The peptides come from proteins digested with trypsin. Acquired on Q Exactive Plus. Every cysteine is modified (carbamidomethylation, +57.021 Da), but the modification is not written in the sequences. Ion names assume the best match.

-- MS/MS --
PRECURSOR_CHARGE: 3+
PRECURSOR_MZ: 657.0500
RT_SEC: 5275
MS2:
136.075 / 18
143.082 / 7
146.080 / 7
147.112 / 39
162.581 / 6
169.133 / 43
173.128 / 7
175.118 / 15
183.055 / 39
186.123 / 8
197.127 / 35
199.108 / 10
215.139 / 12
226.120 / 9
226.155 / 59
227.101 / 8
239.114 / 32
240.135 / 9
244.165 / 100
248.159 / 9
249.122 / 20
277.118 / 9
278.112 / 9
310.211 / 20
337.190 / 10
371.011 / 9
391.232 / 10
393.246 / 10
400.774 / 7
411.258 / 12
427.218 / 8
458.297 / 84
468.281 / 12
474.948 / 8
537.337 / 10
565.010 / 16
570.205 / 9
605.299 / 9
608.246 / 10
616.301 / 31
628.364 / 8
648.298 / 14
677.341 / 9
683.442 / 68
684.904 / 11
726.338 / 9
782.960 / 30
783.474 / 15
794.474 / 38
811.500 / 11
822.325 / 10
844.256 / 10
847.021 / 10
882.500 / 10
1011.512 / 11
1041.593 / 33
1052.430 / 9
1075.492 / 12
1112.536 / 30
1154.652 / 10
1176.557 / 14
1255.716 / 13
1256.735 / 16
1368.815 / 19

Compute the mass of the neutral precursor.
A neutral mass of 1968.128 Da follows from (m/z − 1.00728) × 3.

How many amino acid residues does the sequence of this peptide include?
17 amino acid residues.

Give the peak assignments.
ion	m/z
y1 +K	147.112
y2 +T	248.159
y4 +PL	458.297
y6 +PK	683.442
y7 +Q	811.500
y9 +TE	1041.593
y11 +TL	1255.716
y11^2	628.364
y12 +L	1368.815
y12^2	684.904
y14^2 +PV	782.960
y15^2 +K	847.021
y15^3	565.010
b2 +FE	277.118
y7-17	794.474
a2	249.122
int PVL	310.211
int PVLT	411.258
int PKPLT	537.337

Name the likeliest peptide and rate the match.
FEKPVLTLTEQPKPLTK, probability 0.99